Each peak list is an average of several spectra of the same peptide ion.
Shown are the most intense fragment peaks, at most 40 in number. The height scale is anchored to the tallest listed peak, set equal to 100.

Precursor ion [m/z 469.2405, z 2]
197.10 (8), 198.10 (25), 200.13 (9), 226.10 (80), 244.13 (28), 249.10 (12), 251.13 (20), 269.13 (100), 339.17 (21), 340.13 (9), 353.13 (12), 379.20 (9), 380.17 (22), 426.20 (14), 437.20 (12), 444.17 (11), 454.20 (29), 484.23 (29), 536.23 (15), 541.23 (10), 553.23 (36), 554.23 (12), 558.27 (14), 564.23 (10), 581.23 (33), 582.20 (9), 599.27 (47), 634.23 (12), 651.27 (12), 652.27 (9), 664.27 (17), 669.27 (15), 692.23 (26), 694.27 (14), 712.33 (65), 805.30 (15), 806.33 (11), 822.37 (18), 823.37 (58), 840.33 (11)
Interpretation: PQLDSQHL (0.99)
Modifications: none; Elemental formula: C40H64N12O14; Monoisotopic mass: 936.4665 Da; Cleavages seen: 6 of 7; Species: Rattus norvegicus
Annotated peaks:
197.10 8 ?
198.10 25 a2
200.13 9 ?
226.10 80 b2
244.13 28 ?
249.10 12 ?
251.13 20 y2-H2O
269.13 100 y2
339.17 21 b3
340.13 9 ?
353.13 12 ?
379.20 9 y3-H2O
380.17 22 y3-NH3
426.20 14 a4
437.20 12 b4-NH3
444.17 11 ?
454.20 29 b4
484.23 29 y4
536.23 15 ?
541.23 10 b5
553.23 36 ?
554.23 12 ?
558.27 14 ?
564.23 10 ?
581.23 33 ?
582.20 9 ?
599.27 47 y5
634.23 12 ?
651.27 12 b6-H2O
652.27 9 ?
664.27 17 ?
669.27 15 b6
692.23 26 ?
694.27 14 ?
712.33 65 y6
805.30 15 ?
806.33 11 ?
822.37 18 y7-H2O
823.37 58 y7-NH3
840.33 11 y7

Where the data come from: The material is from Rattus norvegicus. The fragments were produced by CID. Fragments were measured at unit resolution, so match them within 0.5 m/z.